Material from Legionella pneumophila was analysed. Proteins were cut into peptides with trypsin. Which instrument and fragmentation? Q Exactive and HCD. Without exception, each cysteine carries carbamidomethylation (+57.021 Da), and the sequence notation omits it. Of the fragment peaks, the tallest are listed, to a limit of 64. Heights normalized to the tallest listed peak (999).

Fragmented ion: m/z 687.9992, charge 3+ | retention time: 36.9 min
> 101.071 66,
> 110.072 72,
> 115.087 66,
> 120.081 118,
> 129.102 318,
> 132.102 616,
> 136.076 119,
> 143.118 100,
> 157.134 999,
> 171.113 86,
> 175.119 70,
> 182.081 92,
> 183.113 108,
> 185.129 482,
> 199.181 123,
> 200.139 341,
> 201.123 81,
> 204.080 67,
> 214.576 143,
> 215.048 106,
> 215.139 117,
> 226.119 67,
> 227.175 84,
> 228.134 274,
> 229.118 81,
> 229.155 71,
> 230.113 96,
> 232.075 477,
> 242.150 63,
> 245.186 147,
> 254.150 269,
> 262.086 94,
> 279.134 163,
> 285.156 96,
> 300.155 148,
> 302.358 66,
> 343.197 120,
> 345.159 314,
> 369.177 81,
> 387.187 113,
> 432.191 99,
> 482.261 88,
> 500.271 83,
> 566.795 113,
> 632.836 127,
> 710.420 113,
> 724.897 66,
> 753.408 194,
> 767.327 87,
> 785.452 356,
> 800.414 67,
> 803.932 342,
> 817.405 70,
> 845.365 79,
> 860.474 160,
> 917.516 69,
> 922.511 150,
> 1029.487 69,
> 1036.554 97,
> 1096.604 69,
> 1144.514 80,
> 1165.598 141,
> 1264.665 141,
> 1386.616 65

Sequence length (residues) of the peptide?
Length: 19 residues.

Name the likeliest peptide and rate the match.
ALDSLKGDNDDQNM(+15.99)GINIL, probability 0.99

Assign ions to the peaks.
immonium Q 101.07, y1 132.10, a2 157.13, b2 185.13, y2-H2O 227.18, y2 245.19, internal GIN 285.16, b3 300.16, b7²⁺ 343.20, b4-H2O 369.18, b4 387.19, internal NM(+15.99)GI 432.19, b5-H2O 482.26, b5 500.27, b14²⁺ 767.33, b8 800.41, b10 1029.49, b11 1144.51, b13 1386.62

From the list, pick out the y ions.
y1 and y2.

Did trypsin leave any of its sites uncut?
1; cleavage was missed after K6.